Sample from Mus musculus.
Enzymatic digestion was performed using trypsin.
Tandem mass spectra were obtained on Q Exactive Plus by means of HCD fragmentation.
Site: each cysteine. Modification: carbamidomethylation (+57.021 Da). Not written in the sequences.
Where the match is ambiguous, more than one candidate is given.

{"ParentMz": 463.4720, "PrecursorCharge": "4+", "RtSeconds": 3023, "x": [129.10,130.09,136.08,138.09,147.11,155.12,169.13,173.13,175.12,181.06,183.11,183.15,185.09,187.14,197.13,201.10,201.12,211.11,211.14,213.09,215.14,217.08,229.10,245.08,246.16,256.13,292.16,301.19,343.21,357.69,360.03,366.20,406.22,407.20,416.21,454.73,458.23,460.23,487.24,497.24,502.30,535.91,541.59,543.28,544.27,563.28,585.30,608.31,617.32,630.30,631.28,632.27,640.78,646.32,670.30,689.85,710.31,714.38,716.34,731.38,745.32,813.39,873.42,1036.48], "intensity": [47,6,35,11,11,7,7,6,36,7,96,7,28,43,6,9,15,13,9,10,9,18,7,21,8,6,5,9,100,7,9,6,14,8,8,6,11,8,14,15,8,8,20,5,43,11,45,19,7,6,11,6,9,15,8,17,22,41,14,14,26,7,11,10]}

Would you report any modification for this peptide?
No reportable modification.

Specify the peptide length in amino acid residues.
15 residues in total.

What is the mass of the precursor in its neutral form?
The value is 1849.859 Da, the product of (m/z − 1.00728) and 4.

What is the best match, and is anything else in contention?
EVDEYKNFRPDDPAR [99%]

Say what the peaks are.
{"y1": 175.12, "y2": 246.16, "y3": 343.21, "y4": 458.23, "y8^2": 487.24, "y9^2": 544.27, "y10^2": 608.31, "y11^2": 689.85, "y11^3": 460.23, "y13^3": 541.59, "b13^3": 535.91, "b2-H2O": 211.11, "a2": 201.12, "Y immonium": 136.08}